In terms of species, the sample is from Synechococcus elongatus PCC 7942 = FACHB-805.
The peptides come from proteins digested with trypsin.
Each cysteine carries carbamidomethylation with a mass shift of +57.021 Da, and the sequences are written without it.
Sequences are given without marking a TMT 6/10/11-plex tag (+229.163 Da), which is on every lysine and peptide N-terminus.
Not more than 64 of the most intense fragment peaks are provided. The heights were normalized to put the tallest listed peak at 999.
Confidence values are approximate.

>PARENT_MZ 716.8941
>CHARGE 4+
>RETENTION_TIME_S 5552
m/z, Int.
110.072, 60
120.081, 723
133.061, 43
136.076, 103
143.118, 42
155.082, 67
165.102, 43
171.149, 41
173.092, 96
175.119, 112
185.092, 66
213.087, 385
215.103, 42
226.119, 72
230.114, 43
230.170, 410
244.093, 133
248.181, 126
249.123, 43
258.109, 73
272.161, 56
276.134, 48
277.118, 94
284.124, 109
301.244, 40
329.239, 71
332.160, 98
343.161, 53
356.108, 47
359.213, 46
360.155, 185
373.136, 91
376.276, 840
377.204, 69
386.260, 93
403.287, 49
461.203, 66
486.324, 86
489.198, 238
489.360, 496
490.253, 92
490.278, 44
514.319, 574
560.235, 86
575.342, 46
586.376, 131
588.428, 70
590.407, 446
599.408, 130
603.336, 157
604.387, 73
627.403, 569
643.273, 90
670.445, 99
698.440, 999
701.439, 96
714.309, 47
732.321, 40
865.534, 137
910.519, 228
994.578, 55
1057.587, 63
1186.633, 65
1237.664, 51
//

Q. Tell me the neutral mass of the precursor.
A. 2863.547 Da, i.e. (m/z − 1.00728) × 4.

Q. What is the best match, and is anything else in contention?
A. VGQLAPDFEATAVVDQEFQTIK, probability 0.99

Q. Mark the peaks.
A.
120.081,Imm-F
155.082,AT-H2O internal
173.092,AT internal
185.092,PD-CO internal
213.087,PD internal
215.103,VD internal
230.114,QT internal
230.170,tag ion
244.093,DQ internal
249.123,FE-CO internal
258.109,QE internal
272.161,TAV internal
276.134,FQ internal
277.118,FE internal
284.124,APD internal
301.244,a1+
329.239,b1+
343.161,VDQ internal
360.155,PDF internal
373.136,DQE internal
376.276,y1+
386.260,b2+
486.324,a3+
489.198,PDFE internal
489.360,y2+
514.319,b3+
560.235,PDFEA internal
590.407,y3+
599.408,a4+
627.403,b4+
670.445,a5+
698.440,b5+
701.439,y4-NH3+
865.534,y5+
910.519,b7+
994.578,y6+
1057.587,b8+
1186.633,b9+
1237.664,y8+